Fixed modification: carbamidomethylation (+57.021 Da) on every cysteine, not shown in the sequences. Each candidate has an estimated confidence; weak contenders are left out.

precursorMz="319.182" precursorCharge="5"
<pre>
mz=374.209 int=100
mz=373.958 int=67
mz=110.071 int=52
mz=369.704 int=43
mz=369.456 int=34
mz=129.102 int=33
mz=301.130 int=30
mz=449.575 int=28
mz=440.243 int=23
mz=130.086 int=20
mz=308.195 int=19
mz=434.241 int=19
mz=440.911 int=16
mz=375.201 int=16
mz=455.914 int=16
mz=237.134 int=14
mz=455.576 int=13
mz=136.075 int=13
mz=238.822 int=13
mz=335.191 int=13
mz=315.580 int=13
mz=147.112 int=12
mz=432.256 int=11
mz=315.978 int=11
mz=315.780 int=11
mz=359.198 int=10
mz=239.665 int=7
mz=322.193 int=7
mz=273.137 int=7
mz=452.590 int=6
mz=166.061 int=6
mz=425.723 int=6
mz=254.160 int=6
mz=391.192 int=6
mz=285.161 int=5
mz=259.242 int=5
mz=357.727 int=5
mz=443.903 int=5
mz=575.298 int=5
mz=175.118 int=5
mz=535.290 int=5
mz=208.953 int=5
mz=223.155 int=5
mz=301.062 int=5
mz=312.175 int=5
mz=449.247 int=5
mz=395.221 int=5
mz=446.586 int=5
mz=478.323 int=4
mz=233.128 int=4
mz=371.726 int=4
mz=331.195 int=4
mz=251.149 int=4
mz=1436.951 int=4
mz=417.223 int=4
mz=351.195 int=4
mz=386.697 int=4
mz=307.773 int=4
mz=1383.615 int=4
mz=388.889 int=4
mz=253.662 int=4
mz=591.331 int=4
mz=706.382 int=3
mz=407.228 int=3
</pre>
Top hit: VHLRVHTGERPYK
Confidence: near certain
Modified residues: none
Molecular formula: C71H114N24O18
Theoretical neutral mass: 1590.8743 Da
Share of listed intensity explained: 27%
Bonds covered: 6 of 12
Neutral mass: 1590.874 Da
Stretches of unproven order: V1-H2, L3-R4, V5-H6, G8-R10, P11-Y12
Fragment assignments: 110.071 -> immonium H | 129.102 -> y1-H2O | 130.086 -> y1-NH3 | 136.075 -> immonium Y | 147.112 -> y1 | 237.134 -> b2 | 253.662 -> b4++ | 315.580 -> p-H2O^5 | 315.780 -> p-H2O^5 13C | 315.978 -> p-H2O^5 13C2 | 371.726 -> b6++ | 375.201 -> y6++ | 407.228 -> y3 | 417.223 -> int(RPY) | 425.723 -> y7++ | 452.590 -> y11+++

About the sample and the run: The origin of the sample is Homo sapiens. The method of fragmentation was HCD.